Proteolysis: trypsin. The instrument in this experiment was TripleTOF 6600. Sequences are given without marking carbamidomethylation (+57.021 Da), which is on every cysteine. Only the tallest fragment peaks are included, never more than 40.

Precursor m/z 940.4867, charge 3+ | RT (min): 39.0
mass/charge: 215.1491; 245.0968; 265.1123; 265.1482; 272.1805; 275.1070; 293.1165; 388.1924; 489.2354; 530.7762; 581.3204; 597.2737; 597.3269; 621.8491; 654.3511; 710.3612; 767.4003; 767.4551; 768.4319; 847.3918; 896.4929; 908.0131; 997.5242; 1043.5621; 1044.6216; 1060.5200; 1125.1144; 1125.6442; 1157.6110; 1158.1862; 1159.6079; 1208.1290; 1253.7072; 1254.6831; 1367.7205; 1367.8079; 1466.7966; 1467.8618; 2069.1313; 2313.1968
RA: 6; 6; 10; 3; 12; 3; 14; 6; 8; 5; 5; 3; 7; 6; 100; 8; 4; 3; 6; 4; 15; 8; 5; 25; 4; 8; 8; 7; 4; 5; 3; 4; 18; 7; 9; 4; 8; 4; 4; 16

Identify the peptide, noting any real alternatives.
EYLTPM(ox)GPTPLHVNPIFEIGPVEPR
ID confidence: firm

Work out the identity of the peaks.
internal PM(ox) = 245.0968, a2 = 265.1123, y2 = 272.1805, b2-H2O = 275.1070, b2 = 293.1165, b3-H2O = 388.1924, b4-H2O = 489.2354, internal PM(ox)GPTP = 597.2737, y5 = 597.3269, y6 = 654.3511, y7 = 767.4551, y8 = 896.4929, y18-H2O++ = 997.5242, y9 = 1043.5621, y11 = 1253.7072, y12 = 1367.7205, y13 = 1466.7966, y19 = 2069.1313, y21 = 2313.1968